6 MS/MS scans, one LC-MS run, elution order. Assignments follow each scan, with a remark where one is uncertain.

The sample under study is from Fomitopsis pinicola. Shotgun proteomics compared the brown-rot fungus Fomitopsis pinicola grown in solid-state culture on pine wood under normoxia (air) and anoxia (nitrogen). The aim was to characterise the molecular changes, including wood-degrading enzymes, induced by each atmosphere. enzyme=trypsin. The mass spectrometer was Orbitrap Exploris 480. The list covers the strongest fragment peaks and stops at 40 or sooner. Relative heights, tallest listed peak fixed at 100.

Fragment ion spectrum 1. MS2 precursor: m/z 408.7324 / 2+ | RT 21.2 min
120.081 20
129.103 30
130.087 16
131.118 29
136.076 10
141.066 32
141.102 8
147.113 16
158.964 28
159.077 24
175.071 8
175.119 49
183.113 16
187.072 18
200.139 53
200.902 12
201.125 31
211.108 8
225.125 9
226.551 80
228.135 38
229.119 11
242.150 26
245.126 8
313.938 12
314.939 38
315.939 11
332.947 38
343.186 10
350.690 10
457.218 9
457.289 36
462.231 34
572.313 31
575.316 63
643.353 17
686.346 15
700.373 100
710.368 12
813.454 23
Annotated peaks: y1 175.119 | y4 462.231 | y5 575.316 | b2 242.150 | y6-NH3 686.346 | y6-H2O 2+ 343.186 | b2-NH3 225.125
Peptide matches:
1) LQIATDR (0.35)
Neutral mass: 815.450 Da

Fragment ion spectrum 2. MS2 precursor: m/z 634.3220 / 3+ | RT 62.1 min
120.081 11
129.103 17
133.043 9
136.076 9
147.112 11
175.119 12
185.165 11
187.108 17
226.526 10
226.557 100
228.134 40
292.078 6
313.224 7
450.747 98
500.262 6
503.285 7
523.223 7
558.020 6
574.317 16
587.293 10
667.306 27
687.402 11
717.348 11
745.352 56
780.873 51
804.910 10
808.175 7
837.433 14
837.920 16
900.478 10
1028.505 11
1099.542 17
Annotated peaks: none made
Peptide matches: unidentified
Neutral mass: 1899.944 Da

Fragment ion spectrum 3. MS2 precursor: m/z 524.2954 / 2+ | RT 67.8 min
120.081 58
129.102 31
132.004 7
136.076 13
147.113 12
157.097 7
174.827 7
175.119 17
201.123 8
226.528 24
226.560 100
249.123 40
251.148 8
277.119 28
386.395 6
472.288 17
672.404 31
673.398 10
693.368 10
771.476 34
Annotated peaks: y1 175.119 | y4 472.288 | y6 672.404 | y7 771.476 | b2 277.119 | a2 249.123 | int SI 201.123 | imm(F) 120.081
Peptide matches:
1) FEVSISIPR (0.90)
Chemical formula: C48H78N12O14
Neutral mass: 1046.576 Da

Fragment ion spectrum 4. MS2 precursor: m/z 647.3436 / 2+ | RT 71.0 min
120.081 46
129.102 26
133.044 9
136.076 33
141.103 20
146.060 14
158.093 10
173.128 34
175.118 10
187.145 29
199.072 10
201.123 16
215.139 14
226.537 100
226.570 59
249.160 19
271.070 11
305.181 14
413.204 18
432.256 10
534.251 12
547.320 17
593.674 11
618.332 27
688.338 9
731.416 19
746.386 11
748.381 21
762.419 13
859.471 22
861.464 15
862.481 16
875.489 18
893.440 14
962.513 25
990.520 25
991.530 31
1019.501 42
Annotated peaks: y1 175.118 | y3 432.256 | y8 859.471 | b7 748.381 | b10 990.520 | y1-NH3 158.093 | imm(Y) 136.076 | b10 M+1 991.530
Peptide matches:
1) YGLTVDVGGKER (0.55)
2) KAAETFLTQER (0.10)
Neutral mass: 1292.673 Da

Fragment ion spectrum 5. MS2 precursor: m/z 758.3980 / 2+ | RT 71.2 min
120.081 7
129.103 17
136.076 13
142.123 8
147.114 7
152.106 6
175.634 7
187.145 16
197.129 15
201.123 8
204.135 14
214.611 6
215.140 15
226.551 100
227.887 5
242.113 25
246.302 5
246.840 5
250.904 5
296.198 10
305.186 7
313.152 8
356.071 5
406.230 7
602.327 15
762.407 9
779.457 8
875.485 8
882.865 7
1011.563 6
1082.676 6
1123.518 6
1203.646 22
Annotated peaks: y1 147.114 | y10 1203.646 | y10 2+ 602.327 | b3 242.113 | b4 313.152 | y1-H2O 129.103 | imm(Y) 136.076
Peptide matches:
1) SPGAPPMLLQVYDK (0.60)
Neutral mass: 1514.781 Da

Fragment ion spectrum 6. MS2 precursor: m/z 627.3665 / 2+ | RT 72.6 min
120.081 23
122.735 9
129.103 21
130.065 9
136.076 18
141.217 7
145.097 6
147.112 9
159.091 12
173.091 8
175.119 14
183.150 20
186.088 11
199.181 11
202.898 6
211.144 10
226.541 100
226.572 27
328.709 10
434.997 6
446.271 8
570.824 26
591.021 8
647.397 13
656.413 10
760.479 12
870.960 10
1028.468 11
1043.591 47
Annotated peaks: y1 175.119 | y5 647.397 | y6 760.479 | y9 1043.591 | y10 2+ 570.824 | b2 211.144 | a2 183.150 | imm(Y) 136.076
Peptide matches:
1) LPPADIPYVLR (0.90)
Chemical formula: C60H96N14O15
Neutral mass: 1252.718 Da